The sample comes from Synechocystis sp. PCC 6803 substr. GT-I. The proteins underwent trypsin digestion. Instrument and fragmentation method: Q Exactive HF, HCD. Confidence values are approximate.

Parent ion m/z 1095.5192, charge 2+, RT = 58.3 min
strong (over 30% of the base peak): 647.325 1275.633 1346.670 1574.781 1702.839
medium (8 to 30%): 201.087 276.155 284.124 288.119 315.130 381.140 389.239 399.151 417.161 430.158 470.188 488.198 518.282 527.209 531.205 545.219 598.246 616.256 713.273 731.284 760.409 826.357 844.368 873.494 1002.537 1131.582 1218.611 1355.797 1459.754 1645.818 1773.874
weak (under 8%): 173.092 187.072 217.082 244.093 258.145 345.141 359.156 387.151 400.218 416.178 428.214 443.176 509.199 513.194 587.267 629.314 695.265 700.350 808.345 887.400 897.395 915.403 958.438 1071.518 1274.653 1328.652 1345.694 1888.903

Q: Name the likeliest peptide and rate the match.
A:
1. EATDAGADIAGSEELIEEIQ(deam)K, probability 99%

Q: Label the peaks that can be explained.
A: y(2) (276.155), y(3) (389.239), y(4) (518.282), y(5) (647.325), y(6) (760.409), y(7) (873.494), y(8) (1002.537), y(9) (1131.582), y(10) (1218.611), y(11) (1275.633), y(12) (1346.670), y(13) (1459.754), y(14) (1574.781), y(15) (1645.818), y(16) (1702.839), y(17) (1773.874), y(18) (1888.903), b(2) (201.087), b(4) (417.161), b(5) (488.198), b(6) (545.219), b(7) (616.256), b(8) (731.284), b(9) (844.368), b(10) (915.403), y(2)-H2O (258.145), y(5)-H2O (629.314), y(12)-H2O (1328.652), b(3)-H2O (284.124), b(4)-H2O (399.151), b(5)-H2O (470.188), b(6)-H2O (527.209), b(7)-H2O (598.246), b(8)-H2O (713.273), b(9)-H2O (826.357), b(10)-H2O (897.395), a(2) (173.092), int DA (187.072), int TD (217.082), int DAG (244.093), int ATD (288.119), int DAGA (315.130), int TDAG (345.141), int ATDA (359.156)

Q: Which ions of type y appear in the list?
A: y2, y3, y4, y5, y6, y7, y8, y9, y10, y11, y12, y13, y14, y15, y16, y17 and y18.

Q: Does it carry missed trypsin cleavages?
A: No, none.

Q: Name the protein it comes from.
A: Large ribosomal subunit protein uL1 (rplA, P36236), residues 87 to 107.

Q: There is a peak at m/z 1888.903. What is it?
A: At m/z 1888.903 the ion is y(18), which denotes the last 18 residues (DAGADIAGSEELIEEIQK), charge 1+.